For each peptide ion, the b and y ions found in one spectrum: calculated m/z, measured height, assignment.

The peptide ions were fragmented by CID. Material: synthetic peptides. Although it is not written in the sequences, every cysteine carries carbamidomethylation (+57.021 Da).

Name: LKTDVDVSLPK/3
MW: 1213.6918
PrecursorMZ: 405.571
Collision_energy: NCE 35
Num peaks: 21
147.113 1 y1
222.644 5 y4 2+
242.186 5 b2
244.166 14 y2
272.179 20 y5 2+
279.168 18 b5 2+
329.692 14 y6 2+
336.682 48 b6 2+
357.250 20 y3
379.226 2 y7 2+
386.216 40 b7 2+
429.732 7 b8 2+
444.282 100 y4
458.261 7 b4
487.264 10 y9 2+
543.350 27 y5
551.311 8 y10 2+
557.329 14 b5
658.377 20 y6
672.356 40 b6
771.425 4 b7

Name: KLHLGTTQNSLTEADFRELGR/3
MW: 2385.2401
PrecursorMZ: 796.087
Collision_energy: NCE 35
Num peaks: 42
242.186 2 b2
345.224 3 y3
376.227 1 b7 2+
379.245 3 b3
389.222 16 y6 2+
440.256 2 b8 2+
474.267 7 y4
482.254 2 y8 2+
492.329 5 b4
497.277 3 b9 2+
546.775 2 y9 2+
549.351 3 b5
597.336 2 b11 2+
630.368 6 y5
647.859 3 b12 2+
650.398 2 b6
653.841 2 y11 2+
697.357 3 y12 2+
712.381 3 b13 2+
747.899 14 b14 2+
751.446 7 b7
754.379 11 y13 2+
777.437 37 y6
818.408 3 y14 2+
868.932 8 y15 2+
878.947 4 b16 2+
879.505 2 b8
892.464 3 y7
919.456 10 y16 2+
947.966 100 y17 2+
956.997 4 b17 2+
963.501 4 y8
993.548 4 b9
1004.508 56 y18 2+
1021.519 4 b18 2+
1073.038 19 y19 2+
1080.580 2 b10
1092.543 3 y9
1106.572 6 b20 2+
1129.580 10 y20 2+
1193.591 2 y10
1609.818 2 b15

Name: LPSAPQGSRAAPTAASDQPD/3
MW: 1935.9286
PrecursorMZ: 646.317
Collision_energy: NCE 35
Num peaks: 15
231.098 16 y2
518.780 5 b11 2+
561.215 4 y5
617.831 2 b13 2+
632.252 2 y6
653.349 2 b14 2+
688.868 11 b15 2+
703.289 4 y7
732.384 4 b16 2+
784.869 2 y16 2+
789.897 9 b17 2+
804.337 1 y8
853.926 100 b18 2+
901.390 2 y9
902.453 2 b19 2+

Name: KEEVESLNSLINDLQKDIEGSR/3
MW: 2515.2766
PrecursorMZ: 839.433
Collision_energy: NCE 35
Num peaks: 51
258.145 2 b2
319.172 9 y3
351.669 1 b6 2+
387.187 3 b3
402.714 2 y7 2+
448.215 6 y4
466.743 1 y8 2+
486.256 6 b4
508.748 3 b9 2+
523.285 11 y9 2+
561.299 22 y5
565.290 2 b10 2+
580.799 4 y10 2+
615.298 10 b5
621.832 3 b11 2+
637.820 13 y11 2+
676.326 26 y6
678.854 2 b12 2+
694.362 17 y12 2+
702.330 6 b6
736.367 7 b13 2+
750.904 7 y13 2+
794.420 20 y14 2+
804.421 31 y7
815.415 12 b7
851.442 14 y15 2+
856.939 3 b15 2+
907.984 15 y16 2+
929.457 6 b8
932.480 20 y8
951.500 56 y17 2+
978.500 26 b17 2+
1016.490 64 b9
1035.042 3 b18 2+
1045.564 12 y9
1065.556 38 y19 2+
1099.563 12 b19 2+
1128.074 3 b20 2+
1129.573 44 b10
1160.591 7 y10
1171.590 1 b21 2+
1194.598 100 y21 2+
1242.658 9 b11
1274.634 16 y11
1356.701 1 b12
1387.718 7 y12
1471.728 6 b13
1500.802 1 y13
1584.812 4 b14
1587.834 1 y14
1712.870 2 b15

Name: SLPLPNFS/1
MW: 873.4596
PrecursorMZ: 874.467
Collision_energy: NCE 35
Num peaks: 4
464.214 43 y4
622.356 1 b6
674.351 100 y6
769.424 21 b7

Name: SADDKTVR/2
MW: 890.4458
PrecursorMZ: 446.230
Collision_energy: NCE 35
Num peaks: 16
159.076 21 b2
175.119 9 y1
252.169 5 y4 2+
274.187 22 y2
309.640 36 b6 2+
359.174 2 b7 2+
367.196 100 y6 2+
375.235 41 y3
389.130 16 b4
402.714 31 y7 2+
503.330 38 y4
517.225 4 b5
618.273 35 b6
717.341 7 b7
733.384 41 y6
804.421 2 y7

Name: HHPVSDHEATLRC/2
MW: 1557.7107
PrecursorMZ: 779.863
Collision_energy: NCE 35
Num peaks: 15
275.125 21 b2
471.246 1 b4
544.743 2 y9 2+
549.281 1 y4
620.318 5 y5
642.804 8 y11 2+
673.305 13 b6
690.842 3 b12 2+
711.333 36 y12 2+
749.361 3 y6
886.420 20 y7
939.407 2 b8
1088.479 6 y9
1187.547 2 y10
1284.600 100 y11

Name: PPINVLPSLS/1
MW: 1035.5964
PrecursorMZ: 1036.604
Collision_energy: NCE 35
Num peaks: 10
308.197 9 b3
403.219 7 y4
422.240 27 b4
516.303 6 y5
521.308 33 b5
634.392 100 b6
731.445 2 b7
818.477 6 b8
931.561 33 b9
939.551 3 y9

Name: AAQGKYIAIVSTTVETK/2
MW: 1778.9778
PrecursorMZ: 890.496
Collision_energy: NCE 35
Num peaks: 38
271.140 2 b3
328.162 5 b4
377.203 5 y3
456.257 12 b5
458.766 1 b9 2+
476.271 6 y4
508.300 3 b10 2+
551.816 1 b11 2+
577.319 8 y5
581.340 1 y11 2+
602.340 6 b12 2+
619.320 30 b6
662.872 1 y12 2+
678.367 13 y6
726.919 7 y13 2+
732.404 37 b7
755.430 11 y14 2+
765.399 54 y7
766.920 10 b15 2+
803.441 29 b8
817.443 9 b16 2+
819.459 8 y15 2+
854.978 7 y16 2+
864.467 61 y8
916.525 33 b9
977.551 51 y9
1015.594 37 b10
1048.589 100 y10
1102.625 8 b11
1161.672 71 y11
1203.673 5 b12
1304.721 3 b13
1324.736 90 y12
1403.789 5 b14
1452.831 5 y13
1509.852 12 y14
1532.832 11 b15
1633.880 2 b16